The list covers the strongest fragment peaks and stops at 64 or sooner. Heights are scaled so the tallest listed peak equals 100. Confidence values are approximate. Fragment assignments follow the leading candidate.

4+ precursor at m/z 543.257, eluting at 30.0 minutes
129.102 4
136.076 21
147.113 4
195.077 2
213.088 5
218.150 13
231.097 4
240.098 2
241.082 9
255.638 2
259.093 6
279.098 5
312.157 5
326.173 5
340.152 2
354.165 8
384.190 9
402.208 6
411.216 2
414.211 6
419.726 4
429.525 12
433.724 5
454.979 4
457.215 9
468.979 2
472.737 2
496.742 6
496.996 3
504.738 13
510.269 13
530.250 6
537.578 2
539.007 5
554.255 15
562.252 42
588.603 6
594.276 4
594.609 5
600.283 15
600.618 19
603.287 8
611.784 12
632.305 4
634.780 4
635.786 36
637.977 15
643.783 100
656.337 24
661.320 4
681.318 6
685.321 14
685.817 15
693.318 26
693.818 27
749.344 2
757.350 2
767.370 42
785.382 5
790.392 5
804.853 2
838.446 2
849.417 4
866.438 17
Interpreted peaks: 129.10 = y1-H2O | 136.08 = immonium Y | 147.11 = y1 | 218.15 = y2 | 231.10 = a2 | 241.08 = b2-H2O | 255.64 = b4-H2O^2 | 259.09 = b2 | 279.10 = YD internal | 354.17 = b3-H2O | 384.19 = b6-H2O^2 | 414.21 = REQ internal | 429.53 = y11^3 | 433.72 = b7-H2O^2 | 472.74 = y9-CH4SO^2 | 504.74 = y9^2 | 510.27 = b4-H2O | 530.25 = y10-CH4SO^2 | 562.25 = y10^2 | 600.28 = y15^3 | 600.62 = y15^3 13C | 611.78 = y11-CH4SO^2 | 634.78 = y11-H2O^2 | 637.98 = y16^3 | 643.78 = y11^2 | 661.32 = y12-CH4SO^2 | 693.32 = y12^2 | 693.82 = y12^2 13C | 757.35 = y13^2 | 767.37 = b6-H2O | 785.38 = b6 | 790.39 = y7 | 866.44 = b7-H2O
Suggested sequence: EELREQVYDAM[Oxidation]GEKEEAK (0.99)
PTMs: oxidation on M11 | Molecular formula: C90H144N24O36S | Monoisotopic mass: 2168.9896 Da | Source protein: Nuclear autoantigenic sperm protein (NASP, P49321) | Position in protein: 141-158 | Organism: Homo sapiens | Neutral mass: 2168.999 Da | Residues whose order the peaks leave open: R4-E5, A10-M11, G12-E16

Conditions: The sample comes from Homo sapiens. Proteins were digested with trypsin. Fragmentation | HCD.